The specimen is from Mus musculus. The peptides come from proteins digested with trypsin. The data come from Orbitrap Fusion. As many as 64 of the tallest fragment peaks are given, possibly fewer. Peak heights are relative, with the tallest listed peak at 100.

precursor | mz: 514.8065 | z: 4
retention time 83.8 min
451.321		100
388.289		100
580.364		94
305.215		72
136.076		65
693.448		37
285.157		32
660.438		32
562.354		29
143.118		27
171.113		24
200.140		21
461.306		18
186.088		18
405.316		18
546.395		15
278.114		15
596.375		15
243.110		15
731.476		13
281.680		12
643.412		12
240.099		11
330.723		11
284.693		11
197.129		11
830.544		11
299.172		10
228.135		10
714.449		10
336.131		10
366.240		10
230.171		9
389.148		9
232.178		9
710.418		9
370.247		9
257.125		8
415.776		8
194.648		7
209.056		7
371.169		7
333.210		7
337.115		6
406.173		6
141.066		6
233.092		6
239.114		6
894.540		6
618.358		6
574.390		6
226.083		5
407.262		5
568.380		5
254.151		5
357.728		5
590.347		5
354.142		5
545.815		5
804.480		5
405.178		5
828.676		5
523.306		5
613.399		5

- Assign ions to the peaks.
  451.321: y1 +K[TMTpro], 580.364: y2 +E, 693.448: y3 +L, 171.113: b2 +VA, 285.157: b3 +N, 830.544: b5 +LK[TMTpro], 415.776: b5^2, 618.358: b8^2 +YNQ, 562.354: y2-18, 281.680: y2-18^2, 804.480: y4-17, 523.306: y6-18^2, 407.262: b5-17^2, 545.815: b7-17^2, 143.118: a2, 186.088: internal AN, 200.140: internal NL-28, 228.135: internal NL, 243.110: internal NQ, 257.125: internal QQ, 278.114: internal YN, 299.172: internal ANL, 371.169: internal NQQ, 406.173: internal YNQ, 546.395: internal LK[TMTpro], 568.380: internal K[TMTpro]Y-28, 596.375: internal K[TMTpro]Y, 660.438: internal NLK[TMTpro], 710.418: internal K[TMTpro]YN, 731.476: internal ANLK[TMTpro], 136.076: immonium Y, 305.215: intact tag

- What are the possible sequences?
  VANLK[TMTpro]YNQQLEK[TMTpro]
Conf.: near certain
Also possible: none

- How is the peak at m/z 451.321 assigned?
  What appears at m/z 451.321 is y1, namely the last residue (K), charge 1+.

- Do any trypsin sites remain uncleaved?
  1 missed: after K5.

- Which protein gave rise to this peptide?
  ERC protein 2 (Erc2, Q6PH08), residues 765 to 776.